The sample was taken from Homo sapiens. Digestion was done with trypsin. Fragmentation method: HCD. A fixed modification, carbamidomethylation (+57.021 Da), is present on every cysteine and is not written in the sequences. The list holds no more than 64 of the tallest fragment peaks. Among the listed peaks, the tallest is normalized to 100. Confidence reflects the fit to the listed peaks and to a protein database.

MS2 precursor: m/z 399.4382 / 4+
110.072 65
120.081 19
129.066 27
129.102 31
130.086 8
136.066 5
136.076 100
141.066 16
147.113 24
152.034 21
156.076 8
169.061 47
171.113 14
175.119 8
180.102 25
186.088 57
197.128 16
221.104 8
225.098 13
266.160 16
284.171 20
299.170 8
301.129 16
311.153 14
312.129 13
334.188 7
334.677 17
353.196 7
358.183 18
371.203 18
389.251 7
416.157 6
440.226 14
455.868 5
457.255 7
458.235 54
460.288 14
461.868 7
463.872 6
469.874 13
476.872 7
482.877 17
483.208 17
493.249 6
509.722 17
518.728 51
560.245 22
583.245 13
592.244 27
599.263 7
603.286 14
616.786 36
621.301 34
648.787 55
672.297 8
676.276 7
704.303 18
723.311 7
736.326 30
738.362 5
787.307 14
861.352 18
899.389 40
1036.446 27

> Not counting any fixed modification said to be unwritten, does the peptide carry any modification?
Affirmative: oxidation on M5.

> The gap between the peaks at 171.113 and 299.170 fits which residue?
Spacing 128.057 -> glutamine (Q), residue mass 128.059.

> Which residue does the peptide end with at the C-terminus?
Lysine (K).

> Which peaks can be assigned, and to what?
y1 at 147.113, y2 at 284.171, y3 at 371.203, y4 at 458.235, y5 at 621.301, y5++ at 311.153, y6 at 736.326, y7 at 899.389, y8 at 1036.446, y8++ at 518.728, y9++ at 592.244, y10++ at 648.787, b2 at 171.113, b3 at 299.170, y1-H2O at 129.102, y1-NH3 at 130.086, y2-H2O at 266.160, y3-H2O at 353.196, y4-H2O at 440.226, y5-H2O at 603.286, y8-H2O++ at 509.722, y9-H2O++ at 583.245, y10-CH4SO++ at 616.786, y11-NH3++ at 704.303, b9-H2O++ at 560.245, internal GQ at 186.088, internal SH at 225.098, internal HY at 301.129, internal SSH at 312.129, internal HYD at 416.157, Imm-H at 110.072, Imm-Y at 136.076

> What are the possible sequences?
{"IGQLM[+15.9949]HYDYSSHK": "99%"}

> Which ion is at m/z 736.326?
The ion observed at m/z 736.326 is y6. It represents the last 6 residues (DYSSHK), charge 1+.

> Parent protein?
Alpha-N-acetylneuraminate alpha-2,8-sialyltransferase ST8SIA3 (ST8SIA3, O43173), residues 123 to 135.

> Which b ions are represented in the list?
b2 and b3.